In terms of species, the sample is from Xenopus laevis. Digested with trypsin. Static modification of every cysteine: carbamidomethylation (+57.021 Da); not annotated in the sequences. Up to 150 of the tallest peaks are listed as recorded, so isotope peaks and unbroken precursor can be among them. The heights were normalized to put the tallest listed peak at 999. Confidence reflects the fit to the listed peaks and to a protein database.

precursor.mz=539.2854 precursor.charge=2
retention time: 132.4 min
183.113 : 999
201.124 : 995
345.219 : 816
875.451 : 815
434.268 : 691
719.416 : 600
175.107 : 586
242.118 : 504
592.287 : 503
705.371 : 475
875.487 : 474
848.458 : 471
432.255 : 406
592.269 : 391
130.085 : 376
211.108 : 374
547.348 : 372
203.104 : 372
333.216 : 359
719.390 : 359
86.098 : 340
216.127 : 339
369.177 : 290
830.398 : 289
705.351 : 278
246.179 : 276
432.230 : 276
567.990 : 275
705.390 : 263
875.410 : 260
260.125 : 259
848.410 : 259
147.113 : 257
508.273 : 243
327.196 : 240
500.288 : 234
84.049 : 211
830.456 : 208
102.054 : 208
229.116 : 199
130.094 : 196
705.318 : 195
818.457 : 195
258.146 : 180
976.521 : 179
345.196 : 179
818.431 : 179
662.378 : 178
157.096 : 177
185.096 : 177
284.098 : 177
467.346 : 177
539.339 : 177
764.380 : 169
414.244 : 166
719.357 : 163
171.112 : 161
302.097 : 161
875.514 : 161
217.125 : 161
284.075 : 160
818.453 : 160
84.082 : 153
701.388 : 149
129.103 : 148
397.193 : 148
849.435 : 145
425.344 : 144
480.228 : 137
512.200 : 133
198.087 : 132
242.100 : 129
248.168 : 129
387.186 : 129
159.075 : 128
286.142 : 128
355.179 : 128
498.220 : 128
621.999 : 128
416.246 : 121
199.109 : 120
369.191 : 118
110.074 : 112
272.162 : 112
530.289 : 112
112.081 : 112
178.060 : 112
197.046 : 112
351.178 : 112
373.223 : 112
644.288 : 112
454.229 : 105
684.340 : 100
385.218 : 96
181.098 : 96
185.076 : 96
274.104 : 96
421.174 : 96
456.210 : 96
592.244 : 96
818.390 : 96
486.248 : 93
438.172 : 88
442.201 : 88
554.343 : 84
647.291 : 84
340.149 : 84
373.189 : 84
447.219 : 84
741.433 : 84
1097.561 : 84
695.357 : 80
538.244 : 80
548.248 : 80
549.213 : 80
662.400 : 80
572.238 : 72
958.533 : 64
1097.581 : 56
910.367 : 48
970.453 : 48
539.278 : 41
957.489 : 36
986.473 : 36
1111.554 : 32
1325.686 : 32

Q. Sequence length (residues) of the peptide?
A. Peptide length = 10 residues.

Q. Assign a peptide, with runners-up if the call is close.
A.
1. TTGLLCSPTK | firm, 99%

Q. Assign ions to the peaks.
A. 345.219 -> y3 | 875.451 -> y8 | 175.107 -> a2 | 242.118 -> b3-H2O | 432.255 -> y4 | 592.269 -> y5 | 130.085 -> y1-NH3 | 203.104 -> b2 | 86.098 -> imm. L/I | 830.398 -> b8 | 705.351 -> y6 | 260.125 -> b3 | 147.113 -> y1 | 327.196 -> y3-H2O | 976.521 -> y9 | 185.096 -> b2-H2O | 414.244 -> y4-H2O | 818.453 -> y7 | 84.082 -> imm. K-NH3 | 129.103 -> y1-H2O | 480.228 -> y9-NH3 2+ | 248.168 -> y2 | 286.142 -> internal-SPT | 272.162 -> internal-TGL | 530.289 -> p-H2O 2+ | 373.223 -> b4 | 958.533 -> y9-H2O

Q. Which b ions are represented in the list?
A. b2, b3, b4 and b8.

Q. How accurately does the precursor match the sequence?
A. Compared with the calculated m/z (539.2841), the error amounts to +2.5 ppm.

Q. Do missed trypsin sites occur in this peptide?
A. None were missed.

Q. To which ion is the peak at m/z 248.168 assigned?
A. At m/z 248.168 the ion is y2, which denotes the last 2 residues (TK), charge 1+.